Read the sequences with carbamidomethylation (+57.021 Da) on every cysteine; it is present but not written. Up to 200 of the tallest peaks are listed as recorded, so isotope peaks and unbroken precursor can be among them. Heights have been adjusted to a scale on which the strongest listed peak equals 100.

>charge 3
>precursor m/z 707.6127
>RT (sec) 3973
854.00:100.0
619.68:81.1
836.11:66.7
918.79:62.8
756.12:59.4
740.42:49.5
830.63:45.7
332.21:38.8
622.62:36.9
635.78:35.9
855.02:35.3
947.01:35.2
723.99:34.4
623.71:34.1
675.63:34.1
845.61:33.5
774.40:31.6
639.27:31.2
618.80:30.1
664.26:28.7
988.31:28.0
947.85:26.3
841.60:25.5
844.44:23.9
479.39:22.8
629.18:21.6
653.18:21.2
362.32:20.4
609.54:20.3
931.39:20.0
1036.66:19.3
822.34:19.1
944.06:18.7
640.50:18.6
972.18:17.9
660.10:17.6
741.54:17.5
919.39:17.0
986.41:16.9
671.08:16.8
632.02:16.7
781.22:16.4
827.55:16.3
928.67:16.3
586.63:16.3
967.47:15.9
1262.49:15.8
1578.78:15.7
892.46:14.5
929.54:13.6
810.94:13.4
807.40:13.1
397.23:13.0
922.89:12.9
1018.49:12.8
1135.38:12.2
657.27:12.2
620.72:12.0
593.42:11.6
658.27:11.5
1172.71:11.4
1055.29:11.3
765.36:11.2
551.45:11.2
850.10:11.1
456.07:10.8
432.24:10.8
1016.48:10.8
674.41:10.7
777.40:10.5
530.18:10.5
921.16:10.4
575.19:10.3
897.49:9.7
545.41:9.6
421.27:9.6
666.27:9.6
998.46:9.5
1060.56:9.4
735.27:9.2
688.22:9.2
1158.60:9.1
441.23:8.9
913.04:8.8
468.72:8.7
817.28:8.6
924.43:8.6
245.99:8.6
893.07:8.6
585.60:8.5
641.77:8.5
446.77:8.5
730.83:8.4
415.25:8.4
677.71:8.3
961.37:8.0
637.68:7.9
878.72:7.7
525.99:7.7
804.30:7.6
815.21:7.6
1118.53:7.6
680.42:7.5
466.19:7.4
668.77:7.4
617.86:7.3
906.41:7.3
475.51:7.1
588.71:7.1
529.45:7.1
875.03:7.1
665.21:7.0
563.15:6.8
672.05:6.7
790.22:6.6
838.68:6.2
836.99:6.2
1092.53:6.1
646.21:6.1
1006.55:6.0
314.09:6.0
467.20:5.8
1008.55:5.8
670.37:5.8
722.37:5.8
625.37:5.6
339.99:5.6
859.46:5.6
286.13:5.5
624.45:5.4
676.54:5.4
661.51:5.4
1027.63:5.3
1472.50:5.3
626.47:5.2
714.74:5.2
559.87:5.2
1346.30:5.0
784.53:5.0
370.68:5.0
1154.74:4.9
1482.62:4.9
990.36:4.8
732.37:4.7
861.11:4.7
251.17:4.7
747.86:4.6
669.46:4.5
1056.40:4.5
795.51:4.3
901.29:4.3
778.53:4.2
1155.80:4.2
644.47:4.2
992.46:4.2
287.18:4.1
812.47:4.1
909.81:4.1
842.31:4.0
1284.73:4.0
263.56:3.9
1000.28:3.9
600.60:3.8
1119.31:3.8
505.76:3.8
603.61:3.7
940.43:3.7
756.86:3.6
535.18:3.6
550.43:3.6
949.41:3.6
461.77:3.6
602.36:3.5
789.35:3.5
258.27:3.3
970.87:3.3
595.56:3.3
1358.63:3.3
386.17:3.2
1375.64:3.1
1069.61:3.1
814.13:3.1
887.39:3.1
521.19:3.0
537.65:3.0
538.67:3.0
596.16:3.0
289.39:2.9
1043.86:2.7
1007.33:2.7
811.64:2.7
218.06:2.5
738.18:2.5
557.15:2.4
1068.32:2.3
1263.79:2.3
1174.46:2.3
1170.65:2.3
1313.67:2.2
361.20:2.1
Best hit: (+27.99)-SLGECCDVEDSTTCFNAK
Estimated probability: 0.55
Next best: S(+27.99)LGECCDVEDSTTCFNAK, probability 0.25
Observed mass: 2119.816 Da
Peak assignments, assuming the first:
286.13	b3
332.21	y3
397.23	b4-H2O
415.25	b4
479.39	y4
575.19	b5
632.02	b11-H2O 2+
639.27	y5
735.27	b6
740.42	y6
741.54	y6 isotope
841.60	y7
854.00	y14 2+
918.79	y15 2+
928.67	y8
931.39	b8-H2O
947.01	y16 2+
949.41	b8
988.31	b17 2+
1172.71	y10
1482.62	b13

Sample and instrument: Species of origin: Homo sapiens. The protease used was trypsin. Instrument = LTQ Orbitrap Elite; fragmentation = CID. Fragments were measured at unit resolution, so match them within 0.5 m/z.